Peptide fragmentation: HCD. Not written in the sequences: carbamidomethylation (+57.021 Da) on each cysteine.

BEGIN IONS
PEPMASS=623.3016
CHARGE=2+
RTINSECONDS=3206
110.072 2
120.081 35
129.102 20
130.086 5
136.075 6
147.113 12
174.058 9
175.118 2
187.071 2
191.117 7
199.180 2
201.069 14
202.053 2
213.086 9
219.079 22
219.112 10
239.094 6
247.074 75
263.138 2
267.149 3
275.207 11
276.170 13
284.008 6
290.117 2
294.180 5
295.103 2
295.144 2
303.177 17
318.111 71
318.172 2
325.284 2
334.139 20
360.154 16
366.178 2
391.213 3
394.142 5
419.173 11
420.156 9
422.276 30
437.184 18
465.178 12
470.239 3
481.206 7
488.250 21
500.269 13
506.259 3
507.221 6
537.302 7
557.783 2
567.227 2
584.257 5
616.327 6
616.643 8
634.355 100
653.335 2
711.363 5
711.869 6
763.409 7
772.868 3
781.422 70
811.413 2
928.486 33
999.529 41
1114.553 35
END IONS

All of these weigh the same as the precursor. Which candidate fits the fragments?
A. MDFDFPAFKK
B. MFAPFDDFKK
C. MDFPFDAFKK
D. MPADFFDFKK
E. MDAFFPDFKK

E, peptide MDAFFPDFKK.

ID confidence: 99%
Ions assigned: imm. F = 120.081, y1-18 = 129.102, y1-17 = 130.086, y1 = 147.113, int DA = 187.071, int AF-28 = 191.117, int PD = 213.086, a2 = 219.079, int AF = 219.112, b2 = 247.074, int FF-28 = 267.149, y2 = 275.207, int FK = 276.170, a3 = 290.117, int FF = 295.144, b3 = 318.111, int DAF = 334.139, int FPD = 360.154, int AFF = 366.178, y6^2 = 391.213, y3 = 422.276, a4 = 437.184, b4 = 465.178, int DAFF = 481.206, int PDFK = 488.250, y8^2 = 500.269, int FFPD = 507.221, y4 = 537.302, y9^2 = 557.783, y5 = 634.355, y6-18 = 763.409, y6 = 781.422, y7 = 928.486, y8 = 999.529, y9 = 1114.553